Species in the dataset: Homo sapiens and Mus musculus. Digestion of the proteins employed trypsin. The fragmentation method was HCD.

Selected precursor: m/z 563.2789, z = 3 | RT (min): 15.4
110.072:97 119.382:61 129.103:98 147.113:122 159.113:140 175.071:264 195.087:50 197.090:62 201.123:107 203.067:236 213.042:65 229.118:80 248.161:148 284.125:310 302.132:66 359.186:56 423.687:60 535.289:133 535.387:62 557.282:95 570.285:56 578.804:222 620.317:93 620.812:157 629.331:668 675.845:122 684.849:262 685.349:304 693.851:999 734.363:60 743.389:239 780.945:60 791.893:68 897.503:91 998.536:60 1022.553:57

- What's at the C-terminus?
  Lysine, K.

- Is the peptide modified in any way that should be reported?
  No, none to report.

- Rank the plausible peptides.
  DSVETSATHREVQTK
Confidence in the match: 0.99
Next best: none close

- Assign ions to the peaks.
  H immonium: 110.072
y1-H2O: 129.103
y1: 147.113
a2: 175.071
int. VE-CO: 201.123
b2: 203.067
int. VE: 229.118
y2: 248.161
b3-H2O: 284.125
b3: 302.132
y3-NH3: 359.186
y9^2: 535.289
precursor-H2O^3: 557.282
y10-NH3^2: 570.285
y10^2: 578.804
y11-H2O^2: 620.317
y11-NH3^2: 620.812
y11^2: 629.331
y12-H2O^2: 684.849
y12-NH3^2: 685.349
y12^2: 693.851
y13^2: 743.389
y7: 897.503
y8: 998.536